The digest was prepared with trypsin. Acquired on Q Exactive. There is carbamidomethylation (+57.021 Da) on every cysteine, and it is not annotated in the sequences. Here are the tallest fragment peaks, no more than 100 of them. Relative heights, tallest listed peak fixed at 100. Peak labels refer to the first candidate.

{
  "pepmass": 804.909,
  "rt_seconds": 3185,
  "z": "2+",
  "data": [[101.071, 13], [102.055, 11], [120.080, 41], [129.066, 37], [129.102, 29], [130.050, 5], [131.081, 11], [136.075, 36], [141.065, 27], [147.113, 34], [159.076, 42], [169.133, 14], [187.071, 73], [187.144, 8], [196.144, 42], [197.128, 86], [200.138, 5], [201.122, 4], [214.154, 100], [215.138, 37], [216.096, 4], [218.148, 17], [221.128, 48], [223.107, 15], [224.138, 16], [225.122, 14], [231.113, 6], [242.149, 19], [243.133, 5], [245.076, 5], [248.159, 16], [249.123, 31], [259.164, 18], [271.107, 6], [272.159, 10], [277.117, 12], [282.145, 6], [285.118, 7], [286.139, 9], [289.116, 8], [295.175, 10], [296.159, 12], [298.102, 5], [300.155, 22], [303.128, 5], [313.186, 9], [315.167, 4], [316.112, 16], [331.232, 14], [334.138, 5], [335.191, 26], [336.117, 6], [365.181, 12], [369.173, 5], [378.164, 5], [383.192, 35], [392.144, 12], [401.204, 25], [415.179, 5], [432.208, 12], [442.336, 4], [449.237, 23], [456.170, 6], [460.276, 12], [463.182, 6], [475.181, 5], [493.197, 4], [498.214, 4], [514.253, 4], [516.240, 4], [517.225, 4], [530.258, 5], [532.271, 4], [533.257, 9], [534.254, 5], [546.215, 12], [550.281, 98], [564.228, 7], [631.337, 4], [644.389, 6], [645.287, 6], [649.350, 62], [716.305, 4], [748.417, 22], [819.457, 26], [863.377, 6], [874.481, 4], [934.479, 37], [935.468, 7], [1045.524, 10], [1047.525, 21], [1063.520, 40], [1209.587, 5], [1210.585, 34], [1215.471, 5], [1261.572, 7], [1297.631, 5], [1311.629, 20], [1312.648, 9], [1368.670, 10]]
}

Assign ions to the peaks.
147.113	y1 +K
218.148	y2 +A
331.232	y3 +L
460.276	y4 +E
644.389	y6 +AL
874.481	y8 +ET
1209.587	y11 +YGD
242.149	b2 +QI
313.186	b3 +A
129.102	y1-18
200.138	y2-18
201.122	y2-17
224.138	b2-18
225.122	b2-17
295.175	b3-18
296.159	b3-17
383.192	b4-17
1261.572	b12-17
101.071	a1
214.154	a2
272.159	internal-IAS
336.117	internal-YGD
102.055	imm E
136.075	imm Y

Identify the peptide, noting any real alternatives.
QIASYGDETALELAK [0.99]
Likely interfering peptide: GEITFEDAVVTNSTK [z=2] - b2 187.071, y2 248.159, b3 300.155, y3 335.191, b4 401.204, y5 550.281, y6 649.350, y7 748.417, y8 819.457, b8 863.377, y9 934.479, y10 1063.520, y11 1210.585, y12 1311.629